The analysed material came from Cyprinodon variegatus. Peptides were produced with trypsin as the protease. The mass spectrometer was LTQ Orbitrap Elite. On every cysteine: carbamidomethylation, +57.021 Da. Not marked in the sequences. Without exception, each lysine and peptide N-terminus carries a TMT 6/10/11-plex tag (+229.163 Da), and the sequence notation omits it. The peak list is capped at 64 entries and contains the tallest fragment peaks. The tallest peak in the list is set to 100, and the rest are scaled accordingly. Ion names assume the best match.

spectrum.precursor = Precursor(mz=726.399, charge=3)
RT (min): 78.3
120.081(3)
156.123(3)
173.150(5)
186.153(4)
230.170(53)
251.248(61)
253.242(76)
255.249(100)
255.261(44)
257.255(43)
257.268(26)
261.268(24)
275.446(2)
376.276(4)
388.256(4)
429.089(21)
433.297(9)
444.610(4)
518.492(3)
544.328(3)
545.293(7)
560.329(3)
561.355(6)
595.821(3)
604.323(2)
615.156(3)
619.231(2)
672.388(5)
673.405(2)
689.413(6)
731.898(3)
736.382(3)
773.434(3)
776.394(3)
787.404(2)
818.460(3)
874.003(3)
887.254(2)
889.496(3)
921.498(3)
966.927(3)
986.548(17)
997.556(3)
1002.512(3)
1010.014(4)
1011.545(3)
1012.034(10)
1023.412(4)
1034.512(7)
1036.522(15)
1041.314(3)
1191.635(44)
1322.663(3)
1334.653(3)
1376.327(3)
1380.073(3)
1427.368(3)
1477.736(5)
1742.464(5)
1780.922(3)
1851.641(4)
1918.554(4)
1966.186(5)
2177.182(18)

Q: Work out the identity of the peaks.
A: y1 +K at 376.28, y2 +G at 433.30, y3 +Q at 561.36, y4 +Q at 689.41, y5 +E at 818.46, y6 +A at 889.50, y7 +P at 986.55, y10(2+) +SKD at 773.43, b2 +WE at 545.29, b6 at 1191.64, y3-NH3 at 544.33, y4-NH3 at 672.39, b9-NH3(2+) at 736.38, a1 at 388.26, a3 at 604.32, p at 2177.18, intact tag at 230.17

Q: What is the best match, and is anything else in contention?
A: WESSKDPAEQQGK (0.99)

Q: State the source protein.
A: Eukaryotic translation initiation factor 4 gamma 1 (A0A3Q2DMG8), residues 1452 to 1464; the same sequence is also encoded elsewhere (other genes: 1).

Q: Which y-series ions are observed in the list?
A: y1, y2, y3, y4, y5, y6, y7 and y10.

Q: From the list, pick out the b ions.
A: b2 and b6.

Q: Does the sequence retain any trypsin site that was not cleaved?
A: 1, located after K5.